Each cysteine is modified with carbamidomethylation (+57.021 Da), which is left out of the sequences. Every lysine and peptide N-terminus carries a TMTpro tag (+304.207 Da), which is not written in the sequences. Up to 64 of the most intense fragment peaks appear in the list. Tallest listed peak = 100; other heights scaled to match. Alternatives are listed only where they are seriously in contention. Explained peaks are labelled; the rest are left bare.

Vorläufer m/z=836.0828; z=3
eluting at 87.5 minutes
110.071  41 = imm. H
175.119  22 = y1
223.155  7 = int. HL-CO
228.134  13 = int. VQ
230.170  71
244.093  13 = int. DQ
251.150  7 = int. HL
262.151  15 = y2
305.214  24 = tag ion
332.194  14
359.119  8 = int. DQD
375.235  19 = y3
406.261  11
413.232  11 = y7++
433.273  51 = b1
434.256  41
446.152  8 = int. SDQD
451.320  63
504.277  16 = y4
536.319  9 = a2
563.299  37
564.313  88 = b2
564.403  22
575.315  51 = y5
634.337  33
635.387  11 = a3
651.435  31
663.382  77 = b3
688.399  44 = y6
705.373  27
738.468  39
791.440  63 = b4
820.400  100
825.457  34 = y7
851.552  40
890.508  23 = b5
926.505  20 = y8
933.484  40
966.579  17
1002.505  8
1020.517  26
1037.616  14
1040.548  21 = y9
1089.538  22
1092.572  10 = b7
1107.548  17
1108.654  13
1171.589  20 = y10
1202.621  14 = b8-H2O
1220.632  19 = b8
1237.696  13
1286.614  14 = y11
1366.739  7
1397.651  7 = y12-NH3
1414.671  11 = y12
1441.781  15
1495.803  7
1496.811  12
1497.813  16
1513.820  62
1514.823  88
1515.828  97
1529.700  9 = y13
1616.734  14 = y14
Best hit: QMVQVSDQDMNTHLAEISR (almost certain)
PTMs: only the fixed ones | Elemental formula: C97[13C]7H173N29[15N]2O36S2 | Calculated monoisotopic mass: 2505.2276 Da | Source protein: Plexin-B2 (PLXNB2, O15031) | Species: Homo sapiens | Order taken from the database: none
Apparently also in the isolation window: EEAADLSSLK, charge 2, m/z 835.98; its peaks: y1 451.320, b2 563.299, y2 564.403, b3 634.337, y3 651.435, b4 705.373, y4 738.468, b5 820.400, y5 851.552, b6 933.484, y6 966.579, b7 1020.517, y7 1037.616, b8 1107.548, y8 1108.654, y9 1237.696

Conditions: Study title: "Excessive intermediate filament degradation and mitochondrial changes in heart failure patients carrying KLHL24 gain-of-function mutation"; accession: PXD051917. Material from Homo sapiens was analysed. Enzymatic digestion was performed using trypsin. Instrument: Orbitrap Exploris 480; fragmentation: HCD.